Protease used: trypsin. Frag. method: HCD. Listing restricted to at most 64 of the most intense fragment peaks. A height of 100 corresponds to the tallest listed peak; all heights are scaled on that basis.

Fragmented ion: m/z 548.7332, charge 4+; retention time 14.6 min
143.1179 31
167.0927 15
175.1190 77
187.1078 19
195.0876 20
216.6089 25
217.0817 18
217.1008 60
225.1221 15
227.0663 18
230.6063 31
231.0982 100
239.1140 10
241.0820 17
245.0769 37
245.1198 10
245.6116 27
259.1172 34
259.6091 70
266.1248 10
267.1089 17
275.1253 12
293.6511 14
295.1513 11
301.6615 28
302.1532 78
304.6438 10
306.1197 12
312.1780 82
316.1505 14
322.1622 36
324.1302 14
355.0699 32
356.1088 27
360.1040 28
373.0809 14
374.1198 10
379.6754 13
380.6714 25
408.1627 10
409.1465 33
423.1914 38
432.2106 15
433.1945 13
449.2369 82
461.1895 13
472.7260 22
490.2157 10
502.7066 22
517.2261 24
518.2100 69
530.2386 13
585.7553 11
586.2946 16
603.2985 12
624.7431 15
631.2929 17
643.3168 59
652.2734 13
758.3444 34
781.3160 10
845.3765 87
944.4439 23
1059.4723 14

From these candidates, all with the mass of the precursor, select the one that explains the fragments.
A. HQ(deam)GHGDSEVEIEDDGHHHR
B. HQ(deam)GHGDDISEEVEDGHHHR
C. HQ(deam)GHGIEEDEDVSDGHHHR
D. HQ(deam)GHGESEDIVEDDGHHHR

Candidate C.

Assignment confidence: 0.99
Fragment matches: y1 at 175.12, y2 at 312.18, y3 at 449.24, y3^2 at 225.12, y4 at 586.29, y4^2 at 293.65, y5 at 643.32, y5^2 at 322.16, y6 at 758.34, y6^2 at 379.68, y7 at 845.38, y7^2 at 423.19, y8 at 944.44, y8^2 at 472.73, y9 at 1059.47, y9^2 at 530.24, y11^2 at 652.27, y13^2 at 781.32, b2 at 267.11, b3 at 324.13, b4 at 461.19, b4^2 at 231.10, b5 at 518.21, b5^2 at 259.61, b6 at 631.29, b6^2 at 316.15, b7^2 at 380.67, b9^2 at 502.71, b11^2 at 624.74, y2-NH3 at 295.15, y3-NH3 at 432.21, y3-NH3^2 at 216.61, y10-H2O^2 at 585.76, b3-H2O at 306.12, a2 at 239.11, a4 at 433.19, a5 at 490.22, a6 at 603.30, int GH-CO at 167.09, int VS at 187.11, int GH at 195.09, int ED-CO at 217.08, int ED-H2O at 227.07, int ED at 245.08, int HH at 275.13, int EED-H2O at 356.11, int DED at 360.10, int EED at 374.12